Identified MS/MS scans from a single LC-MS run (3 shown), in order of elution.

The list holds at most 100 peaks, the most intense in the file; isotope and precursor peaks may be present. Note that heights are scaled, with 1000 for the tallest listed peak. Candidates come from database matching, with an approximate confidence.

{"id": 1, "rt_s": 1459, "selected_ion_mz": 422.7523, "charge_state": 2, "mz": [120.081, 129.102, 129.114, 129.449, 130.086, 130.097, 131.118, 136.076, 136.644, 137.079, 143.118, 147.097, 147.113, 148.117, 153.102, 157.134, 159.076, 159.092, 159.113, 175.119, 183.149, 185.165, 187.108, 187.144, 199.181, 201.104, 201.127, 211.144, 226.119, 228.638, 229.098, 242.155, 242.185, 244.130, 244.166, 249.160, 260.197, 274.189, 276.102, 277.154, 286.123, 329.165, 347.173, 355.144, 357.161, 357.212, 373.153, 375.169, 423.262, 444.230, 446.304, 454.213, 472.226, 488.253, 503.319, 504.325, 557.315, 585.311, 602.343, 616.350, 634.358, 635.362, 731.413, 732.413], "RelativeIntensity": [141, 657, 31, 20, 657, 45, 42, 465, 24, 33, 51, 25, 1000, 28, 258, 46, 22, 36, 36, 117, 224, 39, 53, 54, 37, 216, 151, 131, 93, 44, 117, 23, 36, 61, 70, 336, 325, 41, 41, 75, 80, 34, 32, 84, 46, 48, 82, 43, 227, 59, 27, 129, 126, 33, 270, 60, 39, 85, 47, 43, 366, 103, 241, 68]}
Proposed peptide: LPMGSVIK, fairly confident / IPMGSVIK, doubtful
Modified residues: none | Error: +1.5 ppm | Explained intensity: 60% | Bonds covered: 5 of 7 | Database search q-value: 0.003 | Measured neutral mass: 843.490 Da
Peak assignments (first sequence):
y1-H2O: 129.10
y1-NH3: 130.09
y1: 147.11
y1 isotope: 148.12
SV-CO internal: 159.11
a2: 183.15
SV internal: 187.11
b2: 211.14
GSV-H2O internal: 226.12
y2-H2O: 242.19
GSV internal: 244.13
y2: 260.20
MGS internal: 276.10
PMG internal: 286.12
GSVI internal: 357.21
PMGS internal: 373.15
MGSV internal: 375.17
PMGSV internal: 472.23
y5: 503.32
y5 isotope: 504.33
a6: 557.32
b6: 585.31
y6-H2O: 616.35
y6: 634.36
y6 isotope: 635.36
y7: 731.41
y7 isotope: 732.41

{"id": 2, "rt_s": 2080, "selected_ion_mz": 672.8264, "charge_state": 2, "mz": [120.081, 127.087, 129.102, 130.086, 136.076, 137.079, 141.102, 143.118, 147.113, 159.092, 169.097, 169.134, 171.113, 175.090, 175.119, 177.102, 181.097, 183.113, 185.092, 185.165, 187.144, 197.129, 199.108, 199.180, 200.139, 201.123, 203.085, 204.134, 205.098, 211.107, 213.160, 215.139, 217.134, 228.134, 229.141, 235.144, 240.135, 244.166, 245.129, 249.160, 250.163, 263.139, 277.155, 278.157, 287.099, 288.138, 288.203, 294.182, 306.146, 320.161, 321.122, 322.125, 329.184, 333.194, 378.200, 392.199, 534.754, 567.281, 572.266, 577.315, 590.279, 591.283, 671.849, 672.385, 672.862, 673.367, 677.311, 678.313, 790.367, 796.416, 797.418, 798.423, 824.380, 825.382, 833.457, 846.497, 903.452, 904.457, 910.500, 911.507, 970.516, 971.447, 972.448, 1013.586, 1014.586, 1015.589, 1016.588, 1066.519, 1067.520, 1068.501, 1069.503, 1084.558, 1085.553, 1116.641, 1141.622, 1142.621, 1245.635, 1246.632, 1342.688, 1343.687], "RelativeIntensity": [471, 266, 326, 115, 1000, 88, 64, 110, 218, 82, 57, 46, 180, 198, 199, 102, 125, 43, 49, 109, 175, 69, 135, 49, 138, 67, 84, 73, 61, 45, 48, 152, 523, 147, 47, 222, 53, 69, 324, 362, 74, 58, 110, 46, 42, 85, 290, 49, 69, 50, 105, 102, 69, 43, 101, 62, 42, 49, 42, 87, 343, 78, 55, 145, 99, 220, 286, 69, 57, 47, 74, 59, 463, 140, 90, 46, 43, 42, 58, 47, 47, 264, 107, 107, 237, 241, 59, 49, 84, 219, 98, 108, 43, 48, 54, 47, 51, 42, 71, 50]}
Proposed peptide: LYPFFSPDSSGK, confident
Modified residues: none | Error: -1.1 ppm | Explained intensity: 41% | Bonds covered: 8 of 11 | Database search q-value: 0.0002 | Measured neutral mass: 1343.638 Da
Peak assignments:
immonium F: 120.08
y1-H2O: 129.10
y1-NH3: 130.09
immonium Y: 136.08
immonium Y isotope: 137.08
y1: 147.11
y2: 204.13
a2: 249.16
a2 isotope: 250.16
b2: 277.16
b2 isotope: 278.16
y4: 378.20
PFF internal: 392.20
y10²⁺: 534.75
y6-H2O: 572.27
y6: 590.28
y6 isotope: 591.28
y7: 677.31
y7 isotope: 678.31
y8: 824.38
y8 isotope: 825.38
y9: 971.45
y9 isotope: 972.45
y10: 1068.50
y10 isotope: 1069.50

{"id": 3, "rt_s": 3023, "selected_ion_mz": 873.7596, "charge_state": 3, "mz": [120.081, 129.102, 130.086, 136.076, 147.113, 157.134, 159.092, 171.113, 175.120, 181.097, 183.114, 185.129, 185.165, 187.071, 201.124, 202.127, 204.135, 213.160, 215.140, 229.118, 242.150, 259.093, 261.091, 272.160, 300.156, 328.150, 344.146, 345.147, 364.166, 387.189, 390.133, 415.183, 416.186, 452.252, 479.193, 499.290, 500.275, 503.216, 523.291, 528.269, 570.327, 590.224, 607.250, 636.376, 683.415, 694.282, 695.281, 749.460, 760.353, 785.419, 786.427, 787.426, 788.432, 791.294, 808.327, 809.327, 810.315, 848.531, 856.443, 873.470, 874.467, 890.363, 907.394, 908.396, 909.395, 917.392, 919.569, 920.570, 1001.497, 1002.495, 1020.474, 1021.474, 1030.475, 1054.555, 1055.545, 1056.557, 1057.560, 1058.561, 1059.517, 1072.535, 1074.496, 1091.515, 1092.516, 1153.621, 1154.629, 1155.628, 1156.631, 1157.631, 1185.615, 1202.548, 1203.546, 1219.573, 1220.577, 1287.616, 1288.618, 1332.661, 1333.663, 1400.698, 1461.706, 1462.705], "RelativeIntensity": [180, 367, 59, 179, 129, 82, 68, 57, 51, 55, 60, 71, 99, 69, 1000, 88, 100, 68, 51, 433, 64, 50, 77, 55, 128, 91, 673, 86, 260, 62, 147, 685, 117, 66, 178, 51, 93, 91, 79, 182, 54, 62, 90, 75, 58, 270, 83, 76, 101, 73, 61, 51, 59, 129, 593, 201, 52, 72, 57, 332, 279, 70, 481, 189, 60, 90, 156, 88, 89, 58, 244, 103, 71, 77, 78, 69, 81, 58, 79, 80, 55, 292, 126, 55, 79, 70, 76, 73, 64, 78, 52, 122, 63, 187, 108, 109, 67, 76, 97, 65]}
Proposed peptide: DIDAIMEELKELQALVNSQDC[Carbamidomethyl]GK, confident
Modified residues: carbamidomethylation on C21 | Error: +0.1 ppm | Explained intensity: 72% | Bonds covered: 19 of 22 | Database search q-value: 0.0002 | Measured neutral mass: 2618.257 Da
Peak assignments:
y1-H2O: 129.10
y1-NH3: 130.09
y1: 147.11
AI-CO internal: 157.13
AI internal: 185.13
LV-CO internal: 185.17
DA internal: 187.07
a2: 201.12
a2 isotope: 202.13
y2: 204.14
LV internal: 213.16
b2: 229.12
LQ internal: 242.15
EE internal: 259.09
ME internal: 261.09
IDA internal: 300.16
b3: 344.15
b3 isotope: 345.15
y3: 364.17
a4: 387.19
MEE internal: 390.13
b4: 415.18
b4 isotope: 416.19
y4: 479.19
KELQ internal: 499.29
a5: 500.28
IMEE internal: 503.22
b5: 528.27
y5-NH3: 590.22
y5: 607.25
y6: 694.28
y6 isotope: 695.28
y7-NH3: 791.29
y7: 808.33
y7 isotope: 809.33
y8-NH3: 890.36
y8: 907.39
y8 isotope: 908.40
y8 2nd isotope: 909.40
b8: 917.39
y9: 1020.47
y9 isotope: 1021.47
b9: 1030.48
y10-NH3: 1074.50
y10: 1091.52
y10 isotope: 1092.52
y11-NH3: 1202.55
y11-NH3 isotope: 1203.55
y11: 1219.57
y11 isotope: 1220.58
b11: 1287.62
b11 isotope: 1288.62
y12: 1332.66
y12 isotope: 1333.66
b12: 1400.70
y13: 1461.71
y13 isotope: 1462.71

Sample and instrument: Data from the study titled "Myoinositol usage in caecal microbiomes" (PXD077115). The sample derives from Gallus gallus. Sample conditions: material: enrichment culture cell pellet from caecal digesta; treatment: 13C-labelled myo-inositol, 1 mM; dose: 1 mM; time: 8 hour incubation; medium: anaerobic minimal medium, 39 °C. The protease here was trypsin. Mass spectrometer Q Exactive HF, fragmentation HCD.